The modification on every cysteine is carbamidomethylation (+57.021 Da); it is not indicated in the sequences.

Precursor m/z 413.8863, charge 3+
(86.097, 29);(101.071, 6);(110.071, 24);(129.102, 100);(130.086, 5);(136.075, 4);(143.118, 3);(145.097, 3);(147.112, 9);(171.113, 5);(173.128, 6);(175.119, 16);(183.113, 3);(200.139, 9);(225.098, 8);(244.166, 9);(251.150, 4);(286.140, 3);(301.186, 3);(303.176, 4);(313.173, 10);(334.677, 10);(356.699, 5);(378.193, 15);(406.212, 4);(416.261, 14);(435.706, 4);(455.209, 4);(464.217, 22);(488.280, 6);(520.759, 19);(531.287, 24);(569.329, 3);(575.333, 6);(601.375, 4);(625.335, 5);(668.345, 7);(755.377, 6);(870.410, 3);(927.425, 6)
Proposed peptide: AKLGDSHDLQR (high, 99%)
Mods: none | Elemental formula: C51H86N18O18 | Monoisotopic mass: 1238.6367 Da | Share of listed intensity explained: 56% | Bonds covered: 9 of 10 | From protein: Spectrin alpha chain, non-erythrocytic 1 (Sptan1, P16546) | Protein positions: 1333-1343 | Organism: Mus musculus | Neutral mass: 1238.637 Da
Assignments: imm(L/I) = 86.097, imm(Q) = 101.071, imm(H) = 110.071, int. LG-CO = 143.118, int. LG = 171.113, y_1+ = 175.119, b_2-NH3+ = 183.113, b_2+ = 200.139, int. SH = 225.098, int. LGD = 286.140, y_2+ = 303.176, y_5++ = 334.677, y_6++ = 378.193, y_3+ = 416.261, y_7++ = 435.706, y_8-H2O++ = 455.209, y_8++ = 464.217, y_9++ = 520.759, y_4+ = 531.287, y_5+ = 668.345, y_6+ = 755.377, y_7+ = 870.410, y_8+ = 927.425

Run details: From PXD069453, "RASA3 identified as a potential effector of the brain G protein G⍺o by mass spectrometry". Origin (species): Mus musculus. Sample conditions: material: whole brain lysate immunoprecipitate; treatment: anti-Gαo IP, GDP; dose: 100 µM nucleotide; extract: gel plug in-gel tryptic digest. Cleavage enzyme: trypsin. The measurements used Q Exactive Plus as the mass spectrometer and HCD for fragmentation.